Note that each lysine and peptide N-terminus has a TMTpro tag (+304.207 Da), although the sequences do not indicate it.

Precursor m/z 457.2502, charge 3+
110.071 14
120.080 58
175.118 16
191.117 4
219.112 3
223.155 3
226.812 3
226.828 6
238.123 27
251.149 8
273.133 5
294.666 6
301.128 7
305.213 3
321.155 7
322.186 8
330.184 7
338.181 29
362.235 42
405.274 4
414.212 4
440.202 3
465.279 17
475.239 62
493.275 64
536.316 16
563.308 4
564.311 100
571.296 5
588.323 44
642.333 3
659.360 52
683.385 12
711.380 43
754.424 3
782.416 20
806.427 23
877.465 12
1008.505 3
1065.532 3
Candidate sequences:
1) GMAFALHYR (very high, 99%)
Calculated monoisotopic mass: 1368.7297 Da; Precursor error: -0.7 ppm; Share of listed intensity explained: 97%; Bonds covered: 8 of 8; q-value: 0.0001; Order taken from the database: none
Annotated peaks:
* 564.31 = b3
* 493.28 = b2
* 475.24 = y3
* 120.08 = immonium F
* 659.36 = y5
* 588.32 = y4
* 711.38 = b4
* 362.24 = b1
* 338.18 = y2
* 238.12 = y3++
* 806.43 = y6
* 782.42 = b5
* 465.28 = a2
* 536.32 = a3
* 175.12 = y1
* 110.07 = immonium H
* 877.47 = y7
* 683.39 = a4
* 251.15 = internal LH
* 322.19 = internal ALH
* 330.18 = y5++
* 301.13 = internal HY
* 321.16 = y2-NH3
* 294.67 = y4++
* 273.13 = internal HY-CO
* 571.30 = y4-NH3
* 191.12 = internal AF-CO
* 414.21 = internal LHY
* 642.33 = y5-NH3
* 219.11 = internal AF
* 754.42 = a5
* 223.16 = internal LH-CO
* 1008.51 = y8
* 305.21 = tag ion

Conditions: Protease for the digest: trypsin. The mass spectrometer was Orbitrap Fusion Lumos.